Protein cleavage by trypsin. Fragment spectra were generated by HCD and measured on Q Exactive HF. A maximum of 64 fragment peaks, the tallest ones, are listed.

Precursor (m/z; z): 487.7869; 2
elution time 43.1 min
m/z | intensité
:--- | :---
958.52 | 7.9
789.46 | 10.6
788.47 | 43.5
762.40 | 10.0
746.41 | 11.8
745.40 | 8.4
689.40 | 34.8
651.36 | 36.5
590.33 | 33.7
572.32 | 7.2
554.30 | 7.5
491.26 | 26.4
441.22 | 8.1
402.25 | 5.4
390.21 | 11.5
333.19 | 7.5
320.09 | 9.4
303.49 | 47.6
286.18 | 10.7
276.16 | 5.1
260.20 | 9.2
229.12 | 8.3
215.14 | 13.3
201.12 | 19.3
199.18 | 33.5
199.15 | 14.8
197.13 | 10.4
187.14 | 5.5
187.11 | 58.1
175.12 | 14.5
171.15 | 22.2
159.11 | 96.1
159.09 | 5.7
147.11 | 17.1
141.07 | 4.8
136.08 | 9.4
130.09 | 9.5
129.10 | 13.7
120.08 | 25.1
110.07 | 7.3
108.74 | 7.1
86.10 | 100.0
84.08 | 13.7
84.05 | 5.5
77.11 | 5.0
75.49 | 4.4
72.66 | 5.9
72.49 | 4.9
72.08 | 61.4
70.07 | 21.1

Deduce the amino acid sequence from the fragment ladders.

The neutral mass calculated from the precursor m/z 487.7869 and charge 2+ is 973.559 Da.

y series from the C-terminal end, starting value H2O + H+ (19.018):
y1 147.11: +128.09 = K
y2 333.19: +186.08 = W
y3 390.21: +57.02 = G
y4 491.26: +101.05 = T
y5 590.33: +99.07 = V
y6 689.40: +99.07 = V
y7 788.47: +99.07 = V
Mass difference, last y ion to MH+: 186.10 = a mass that would fit W, or S + V

Start at 1.007 (a proton) and follow the b series from the N-terminus:
b2 187.11: +186.10 = a mass that would fit S + V
b3 286.18: +99.07 = V

These steps get as far as <186.10>VVVTGWK, leaving the gaps open.

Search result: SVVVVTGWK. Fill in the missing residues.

SV weighs 186.100, for the gap of 186.10.
Calculated mass 973.560 Da; observed 973.559 Da.

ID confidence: 99%
Fragment ions: immonium V at 72.08; immonium K-NH3 at 84.08; y1-H2O at 129.10; y1-NH3 at 130.09; y1 at 147.11; immonium W at 159.09; a2 at 159.11; internal-VV-CO at 171.15; b2 at 187.11; internal-VV at 199.15; internal-VT at 201.12; b3 at 286.18; y2 at 333.19; y3 at 390.21; y4 at 491.26; y5-H2O at 572.32; y5 at 590.33; y6 at 689.40; y7 at 788.47